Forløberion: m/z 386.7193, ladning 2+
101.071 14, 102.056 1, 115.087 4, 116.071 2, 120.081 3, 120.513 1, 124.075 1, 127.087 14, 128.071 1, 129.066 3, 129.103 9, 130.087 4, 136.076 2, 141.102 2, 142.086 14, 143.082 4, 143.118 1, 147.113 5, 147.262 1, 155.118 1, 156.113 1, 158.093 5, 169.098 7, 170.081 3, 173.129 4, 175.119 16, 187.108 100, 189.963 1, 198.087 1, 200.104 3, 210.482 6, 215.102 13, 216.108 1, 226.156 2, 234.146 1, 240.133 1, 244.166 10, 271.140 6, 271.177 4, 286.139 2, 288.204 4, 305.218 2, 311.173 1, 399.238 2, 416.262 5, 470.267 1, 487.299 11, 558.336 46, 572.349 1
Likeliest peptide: DVAAQLR, probability 0.99
PTMs: none; Explained intensity: 69%; Cleavages seen: 5 of 6; Stretches of unproven order: D1-V2
Interpreted peaks:
187.108  a2
558.336  y5
175.119  y1
101.071  imm. Q
215.102  b2
487.299  y4
271.140  int(AAQ)
158.093  y1-NH3
416.262  y3
115.087  int(AA-CO)
271.177  y2-NH3
143.082  int(AA)
288.204  y2
200.104  int(AQ)
399.238  y3-NH3
286.139  b3
216.108  b2 isotope

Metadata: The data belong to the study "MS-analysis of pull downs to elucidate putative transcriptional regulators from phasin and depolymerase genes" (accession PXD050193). Species: Cupriavidus necator H16. Promoter pull-down assays with crude protein extracts of a Ralstonia eutropha (Cupriavidus necator) H16-derived PHA copolymer-producing strain were used to find putative transcriptional regulators of the phasin gene phaP1 and the depolymerase genes phaZ3 and phaZ5. Extracts came from the growth phase (24 h, basal PHA) and the PHA-accumulation phase (72 h) on canola oil. Experimental condition: strain: Re2058/pCB113 (derived from H16); material: promoter pull-down eluate from crude protein extract; medium: mineral salts medium with canola oil and urea; treatment: promoter DNA pull-down. Cleavage enzyme: trypsin. Instrument | Q Exactive HF. Note that fragments of known charge are reported as if singly charged.